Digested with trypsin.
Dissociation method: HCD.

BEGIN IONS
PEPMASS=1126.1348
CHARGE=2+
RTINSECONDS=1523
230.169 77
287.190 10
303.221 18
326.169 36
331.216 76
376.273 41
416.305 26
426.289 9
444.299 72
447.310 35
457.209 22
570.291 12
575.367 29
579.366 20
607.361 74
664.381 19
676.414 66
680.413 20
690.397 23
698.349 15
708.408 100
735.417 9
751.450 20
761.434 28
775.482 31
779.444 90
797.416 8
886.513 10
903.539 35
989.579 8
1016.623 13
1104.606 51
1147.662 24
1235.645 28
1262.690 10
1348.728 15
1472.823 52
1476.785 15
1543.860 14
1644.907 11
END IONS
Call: (+229.16)-TIYTAPLDMLQVTQAK(+229.16) (prob. 50%); else (+229.16)-TIYTAPLDMIQVTQAK(+229.16) (prob. 50%)
Leucine and isoleucine cannot be told apart here.
Fragment ions under the best match:
376.273 y1 +K(+229.16)
447.310 y2 +A
575.367 y3 +Q
676.414 y4 +T
775.482 y5 +V
903.539 y6 +Q
1016.623 y7 +L
1147.662 y8 +M
1262.690 y9 +D
1472.823 y11 +PL
1543.860 y12 +A
1644.907 y13 +T
331.216 b1 +(+229.16)-T
444.299 b2 +I
607.361 b3 +Y
708.408 b4 +T
779.444 b5 +A
989.579 b7 +PL
1104.606 b8 +D
1235.645 b9 +M
1348.728 b10 +L
1476.785 b11 +Q
886.513 y6-NH3
426.289 b2-H2O
690.397 b4-H2O
761.434 b5-H2O
303.221 a1
416.305 a2
579.366 a3
680.413 a4
751.450 a5
326.169 internal PLD
457.209 internal PLDM
570.291 internal PLDML
698.349 internal PLDMLQ
230.169 whole tag